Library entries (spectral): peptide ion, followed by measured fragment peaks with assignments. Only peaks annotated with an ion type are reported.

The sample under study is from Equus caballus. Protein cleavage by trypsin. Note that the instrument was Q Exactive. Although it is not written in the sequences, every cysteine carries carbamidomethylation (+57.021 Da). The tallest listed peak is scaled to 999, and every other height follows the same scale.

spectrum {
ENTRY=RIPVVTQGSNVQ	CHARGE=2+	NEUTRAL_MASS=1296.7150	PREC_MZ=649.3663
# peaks
101.071 ... 174 <imm. Q>
130.050 ... 636 <y_1-NH3>
147.076 ... 999 <y_1>
242.197 ... 226 <a_2>
246.144 ... 188 <y_2>
270.193 ... 183 <b_2>
300.191 ... 926 <internal VVT>
350.218 ... 194 <b_3-NH3>
358.173 ... 106 <internal GSNV>
438.319 ... 163 <a_4>
466.312 ... 287 <b_4>
537.388 ... 297 <a_5>
565.381 ... 559 <b_5>
666.428 ... 204 <b_6>
794.486 ... 193 <b_7>
1024.583 ... 237 <a_10>
1052.588 ... 412 <b_10>
}
Estimated probability: 0.99

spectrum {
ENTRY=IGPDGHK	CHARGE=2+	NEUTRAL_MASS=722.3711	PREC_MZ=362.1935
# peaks
110.072 ... 702 <imm. H>
129.102 ... 999 <y_1-H2O>
130.086 ... 762 <y_1-NH3>
147.113 ... 577 <y_1>
171.113 ... 97 <b_2>
277.140 ... 95 <y_5++>
284.172 ... 102 <y_2>
341.193 ... 262 <y_3>
456.221 ... 386 <y_4>
553.272 ... 100 <y_5>
610.294 ... 434 <y_6>
}
Estimated probability: 0.99